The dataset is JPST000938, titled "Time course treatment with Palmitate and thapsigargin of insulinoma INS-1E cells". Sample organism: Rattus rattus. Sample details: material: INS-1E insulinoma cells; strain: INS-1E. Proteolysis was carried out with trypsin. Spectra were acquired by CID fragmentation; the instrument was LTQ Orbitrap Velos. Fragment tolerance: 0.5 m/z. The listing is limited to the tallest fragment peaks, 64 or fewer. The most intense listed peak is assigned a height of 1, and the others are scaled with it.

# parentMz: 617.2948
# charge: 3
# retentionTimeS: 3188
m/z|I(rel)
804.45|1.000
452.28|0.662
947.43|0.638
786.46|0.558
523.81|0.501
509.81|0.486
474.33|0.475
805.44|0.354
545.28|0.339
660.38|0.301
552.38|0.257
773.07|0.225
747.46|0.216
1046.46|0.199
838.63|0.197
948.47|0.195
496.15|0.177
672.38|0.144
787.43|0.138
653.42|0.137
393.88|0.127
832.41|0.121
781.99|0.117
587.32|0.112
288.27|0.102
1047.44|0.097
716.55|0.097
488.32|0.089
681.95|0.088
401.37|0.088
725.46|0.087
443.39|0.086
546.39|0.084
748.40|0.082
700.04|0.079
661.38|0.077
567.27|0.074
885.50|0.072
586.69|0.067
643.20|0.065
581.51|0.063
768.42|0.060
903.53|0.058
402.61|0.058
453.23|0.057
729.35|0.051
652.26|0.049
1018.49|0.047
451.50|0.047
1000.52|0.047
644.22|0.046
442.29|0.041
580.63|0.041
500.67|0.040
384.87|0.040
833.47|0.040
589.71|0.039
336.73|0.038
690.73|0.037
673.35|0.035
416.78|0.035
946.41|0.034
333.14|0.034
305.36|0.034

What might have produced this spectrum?
[iTRAQ8plex]-M[Oxidation]YGC[Carbamidomethyl]DVGSDGSLLR
Probability: 99%

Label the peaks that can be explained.
y2 = 288.27 | y8-H2O(2+) = 393.88 | y3 = 401.37 | y9-H2O(2+) = 443.39 | b1 or y9(2+) = 452.28 | b5(2+) = 474.33 | y4 = 488.32 | y10(2+) = 509.81 | b6(2+) = 523.81 | y5 = 545.28 | y5 M+1 = 546.39 | b7(2+) = 552.38 | a2 = 587.32 | y11(2+) = 589.71 | b9(2+) = 653.42 | y6 = 660.38 | y6 M+1 = 661.38 | b3 = 672.38 | b3 M+1 = 673.35 | b10(2+) = 681.95 | y13(2+) = 700.04 | b11-H2O(2+) = 716.55 | b11(2+) = 725.46 | y7 = 747.46 | y7 M+1 = 748.40 | b12-H2O(2+) = 773.07 | b12(2+) = 781.99 | y8 = 804.45 | y8 M+1 = 805.44 | b4 = 832.41 | b4 M+1 = 833.47 | b13(2+) = 838.63 | y9-H2O = 885.50 | y9 = 903.53 | b5 = 947.43 | b5 M+1 = 948.47 | y10-H2O = 1000.52 | b6 = 1046.46 | b6 M+1 = 1047.44

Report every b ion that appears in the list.
b3, b4, b5, b6, b7, b9, b10, b11, b12 and b13.

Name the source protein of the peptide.
Class I histocompatibility antigen, Non-RT1.A alpha-1 chain (RT1-Aw2, P15978, Rattus norvegicus), residues 122 to 135 (shared; other genes: 21).

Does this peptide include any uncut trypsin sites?
None present.

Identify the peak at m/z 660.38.
It is y6 at m/z 660.38: the last 6 residues (DGSLLR), charge 1+.